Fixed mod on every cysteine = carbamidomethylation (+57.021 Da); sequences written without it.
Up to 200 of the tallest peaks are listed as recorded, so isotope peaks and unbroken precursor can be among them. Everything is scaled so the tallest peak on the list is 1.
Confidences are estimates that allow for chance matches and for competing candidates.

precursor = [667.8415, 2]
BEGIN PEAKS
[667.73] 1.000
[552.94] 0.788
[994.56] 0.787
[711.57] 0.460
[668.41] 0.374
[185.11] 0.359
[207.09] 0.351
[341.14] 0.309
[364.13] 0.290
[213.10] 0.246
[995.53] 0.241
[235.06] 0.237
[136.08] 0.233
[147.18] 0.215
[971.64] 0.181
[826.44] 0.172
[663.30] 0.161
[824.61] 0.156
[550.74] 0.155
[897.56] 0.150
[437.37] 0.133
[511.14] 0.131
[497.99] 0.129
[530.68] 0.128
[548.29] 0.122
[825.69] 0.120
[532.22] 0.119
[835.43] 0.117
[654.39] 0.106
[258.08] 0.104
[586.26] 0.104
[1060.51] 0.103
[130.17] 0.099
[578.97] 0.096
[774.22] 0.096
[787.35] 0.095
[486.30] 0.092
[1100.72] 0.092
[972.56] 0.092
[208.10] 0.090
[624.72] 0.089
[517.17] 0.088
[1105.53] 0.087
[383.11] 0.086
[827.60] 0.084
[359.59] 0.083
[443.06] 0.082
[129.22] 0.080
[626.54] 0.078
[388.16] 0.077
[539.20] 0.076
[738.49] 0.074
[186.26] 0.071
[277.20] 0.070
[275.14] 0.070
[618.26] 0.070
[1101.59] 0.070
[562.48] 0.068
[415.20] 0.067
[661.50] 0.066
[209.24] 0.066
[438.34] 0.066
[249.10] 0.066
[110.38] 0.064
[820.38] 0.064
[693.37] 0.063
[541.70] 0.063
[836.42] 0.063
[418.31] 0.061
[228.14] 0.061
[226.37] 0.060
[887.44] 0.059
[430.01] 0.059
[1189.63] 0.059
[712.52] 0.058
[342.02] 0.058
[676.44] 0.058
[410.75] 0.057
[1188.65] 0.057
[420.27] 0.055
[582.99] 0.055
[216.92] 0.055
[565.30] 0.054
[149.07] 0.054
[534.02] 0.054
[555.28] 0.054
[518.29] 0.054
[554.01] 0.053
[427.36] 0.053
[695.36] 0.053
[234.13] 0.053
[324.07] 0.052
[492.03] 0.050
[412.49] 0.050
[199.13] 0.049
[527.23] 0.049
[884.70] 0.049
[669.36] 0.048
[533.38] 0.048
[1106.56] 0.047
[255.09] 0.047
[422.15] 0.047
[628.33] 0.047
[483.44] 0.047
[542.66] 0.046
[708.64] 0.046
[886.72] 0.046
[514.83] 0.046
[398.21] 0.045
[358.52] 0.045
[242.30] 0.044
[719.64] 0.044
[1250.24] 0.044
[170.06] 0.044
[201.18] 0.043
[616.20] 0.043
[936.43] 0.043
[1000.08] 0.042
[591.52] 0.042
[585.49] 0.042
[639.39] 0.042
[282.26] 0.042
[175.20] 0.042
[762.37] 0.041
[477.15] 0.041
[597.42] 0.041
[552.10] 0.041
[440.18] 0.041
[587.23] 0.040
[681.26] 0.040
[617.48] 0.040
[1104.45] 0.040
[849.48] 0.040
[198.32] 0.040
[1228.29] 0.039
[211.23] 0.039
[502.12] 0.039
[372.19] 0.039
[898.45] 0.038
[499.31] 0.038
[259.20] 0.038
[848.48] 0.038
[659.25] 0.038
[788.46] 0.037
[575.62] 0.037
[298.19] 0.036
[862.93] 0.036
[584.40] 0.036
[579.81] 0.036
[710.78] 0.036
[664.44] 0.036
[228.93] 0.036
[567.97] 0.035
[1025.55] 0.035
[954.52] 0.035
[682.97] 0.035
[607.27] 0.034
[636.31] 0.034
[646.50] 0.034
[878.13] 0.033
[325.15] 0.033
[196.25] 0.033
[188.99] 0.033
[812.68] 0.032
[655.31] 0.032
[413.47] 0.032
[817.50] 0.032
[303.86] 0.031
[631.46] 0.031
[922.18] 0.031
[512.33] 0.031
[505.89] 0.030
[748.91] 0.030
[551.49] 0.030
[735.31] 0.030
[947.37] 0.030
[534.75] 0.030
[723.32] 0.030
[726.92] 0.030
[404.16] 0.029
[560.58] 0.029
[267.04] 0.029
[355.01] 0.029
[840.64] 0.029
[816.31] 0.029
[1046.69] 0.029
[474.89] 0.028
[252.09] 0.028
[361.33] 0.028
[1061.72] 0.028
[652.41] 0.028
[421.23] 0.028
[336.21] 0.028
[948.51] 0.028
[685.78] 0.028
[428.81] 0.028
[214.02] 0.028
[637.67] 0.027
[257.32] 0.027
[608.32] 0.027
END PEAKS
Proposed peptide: YAEFIGHEIQK
Confidence in the match: 0.99
Lower-ranked matches: none
Mods: none
Calculated monoisotopic mass: 1333.6667 Da
Error: +1.3 ppm
Explained intensity: 21%
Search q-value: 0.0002
Protein match: PrkA family serine protein kinase (BK022_07615, A0A1S1P685)
Measured neutral mass: 1333.668 Da
Stretches of unproven order: Y1-A2
Ion assignments: 129.22 (y1-18), 130.17 (y1-17), 147.18 (y1), 207.09 (a2), 235.06 (b2), 275.14 (y2), 336.21 (a3), 364.13 (b3), 388.16 (y3), 486.30 (y8^2+), 511.14 (b4), 512.33 (b4 M+1), 517.17 (y4), 654.39 (y5), 655.31 (y5 M+1), 663.30 (b6-18), 664.44 (b6-18 M+1), 693.37 (y6-18), 711.57 (y6), 712.52 (y6 M+1), 824.61 (y7), 971.64 (y8), 972.56 (y8 M+1), 1060.51 (b9), 1100.72 (y9), 1101.59 (y9 M+1), 1188.65 (b10)

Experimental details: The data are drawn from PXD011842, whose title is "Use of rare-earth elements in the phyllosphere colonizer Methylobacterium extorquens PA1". Sample: Methylorubrum extorquens PA1. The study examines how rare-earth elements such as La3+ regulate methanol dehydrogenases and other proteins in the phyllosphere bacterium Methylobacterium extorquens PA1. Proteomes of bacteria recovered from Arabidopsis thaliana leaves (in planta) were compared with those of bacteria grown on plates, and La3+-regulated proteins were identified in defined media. Experimental condition: strain: PA1; material: bacterial cells; setting: in planta (Arabidopsis thaliana phyllosphere). The protein sample was treated with trypsin for digestion. Fragmentation was carried out by HCD, with Orbitrap Fusion as the instrument. Fragment tolerance: 0.5 m/z.